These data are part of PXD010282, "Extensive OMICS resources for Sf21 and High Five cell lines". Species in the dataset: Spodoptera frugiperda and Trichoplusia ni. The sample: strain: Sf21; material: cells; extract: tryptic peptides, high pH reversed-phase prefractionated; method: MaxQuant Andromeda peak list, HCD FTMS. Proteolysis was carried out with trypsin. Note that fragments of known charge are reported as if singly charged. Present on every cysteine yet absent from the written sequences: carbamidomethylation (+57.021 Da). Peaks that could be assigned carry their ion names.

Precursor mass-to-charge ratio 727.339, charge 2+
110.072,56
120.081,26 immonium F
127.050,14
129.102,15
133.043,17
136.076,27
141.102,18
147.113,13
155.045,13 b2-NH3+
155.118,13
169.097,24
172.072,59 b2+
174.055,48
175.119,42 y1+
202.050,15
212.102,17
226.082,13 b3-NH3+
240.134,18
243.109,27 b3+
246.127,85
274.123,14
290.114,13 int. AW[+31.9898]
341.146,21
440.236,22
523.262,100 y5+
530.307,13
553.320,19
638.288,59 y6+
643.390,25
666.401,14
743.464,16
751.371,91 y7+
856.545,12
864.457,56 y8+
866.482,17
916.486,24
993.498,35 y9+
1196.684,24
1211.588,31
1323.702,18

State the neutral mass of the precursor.
1452.663 Da, which is the difference m/z − 1.00728 multiplied by 2.

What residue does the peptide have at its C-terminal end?
Arginine [R].

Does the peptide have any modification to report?
Yes. To report: dioxidation on W4.

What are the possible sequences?
GNAW[+31.9898]EIIDGSGFR 90%

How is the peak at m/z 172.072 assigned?
The ion at m/z 172.072 is b2+, corresponding to the first 2 residues (GN), charge 1+.

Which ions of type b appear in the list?
b2 and b3.

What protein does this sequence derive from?
SFRICE_040026 (SFRICE_040026, A0A2H1WNK9, Spodoptera frugiperda), residues 108 to 120; the same sequence is also encoded elsewhere (other genes: 1).